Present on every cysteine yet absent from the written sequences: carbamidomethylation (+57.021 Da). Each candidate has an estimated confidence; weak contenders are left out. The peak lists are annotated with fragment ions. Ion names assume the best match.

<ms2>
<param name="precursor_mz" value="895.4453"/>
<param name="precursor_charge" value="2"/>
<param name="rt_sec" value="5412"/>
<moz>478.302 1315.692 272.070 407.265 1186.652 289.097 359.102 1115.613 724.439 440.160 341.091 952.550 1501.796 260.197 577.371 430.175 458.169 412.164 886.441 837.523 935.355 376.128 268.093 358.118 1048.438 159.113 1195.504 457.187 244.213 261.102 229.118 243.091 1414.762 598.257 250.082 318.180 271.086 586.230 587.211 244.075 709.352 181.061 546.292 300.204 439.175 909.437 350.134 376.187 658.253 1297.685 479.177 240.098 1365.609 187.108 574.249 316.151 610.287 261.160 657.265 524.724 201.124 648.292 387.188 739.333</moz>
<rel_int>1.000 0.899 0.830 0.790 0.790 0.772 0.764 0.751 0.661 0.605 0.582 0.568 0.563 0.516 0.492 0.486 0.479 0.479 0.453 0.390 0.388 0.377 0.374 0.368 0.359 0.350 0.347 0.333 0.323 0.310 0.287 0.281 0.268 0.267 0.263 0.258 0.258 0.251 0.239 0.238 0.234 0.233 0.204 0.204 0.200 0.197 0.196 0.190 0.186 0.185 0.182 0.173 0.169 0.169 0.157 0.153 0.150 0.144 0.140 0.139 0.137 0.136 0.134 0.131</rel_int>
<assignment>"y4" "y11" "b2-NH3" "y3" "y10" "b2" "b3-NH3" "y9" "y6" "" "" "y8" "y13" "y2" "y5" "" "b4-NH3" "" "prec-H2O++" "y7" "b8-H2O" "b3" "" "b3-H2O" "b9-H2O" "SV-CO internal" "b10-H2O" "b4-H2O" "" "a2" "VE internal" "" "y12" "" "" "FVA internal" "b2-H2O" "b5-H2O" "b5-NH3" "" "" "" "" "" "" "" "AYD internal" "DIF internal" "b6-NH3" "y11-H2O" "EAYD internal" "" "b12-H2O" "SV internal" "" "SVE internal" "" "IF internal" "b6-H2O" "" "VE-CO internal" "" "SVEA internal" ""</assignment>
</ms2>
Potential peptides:
1) QCSVEAYDIFVAFLK (confidence 99%)
Calculated monoisotopic mass: 1788.8757 Da
Precursor error: +0.2 ppm
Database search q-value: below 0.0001
Precursor neutral mass: 1788.876 Da
Order taken from the database: Q1-C2, L14-K15

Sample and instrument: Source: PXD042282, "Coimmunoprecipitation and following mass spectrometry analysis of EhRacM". Origin (species): Entamoeba histolytica HM-1:IMSS. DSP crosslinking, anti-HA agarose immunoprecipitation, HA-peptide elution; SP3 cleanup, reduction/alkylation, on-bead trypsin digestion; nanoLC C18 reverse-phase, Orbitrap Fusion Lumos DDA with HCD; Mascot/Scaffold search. Sample details: strain: HM-1:IMSS; material: trophozoites; genotype: empty vector (pEhEx-HA mock); treatment: DSP crosslinking; medium: BIS medium; extract: anti-HA co-immunoprecipitation eluate. Proteolysis: trypsin. The instrument was Orbitrap Fusion Lumos.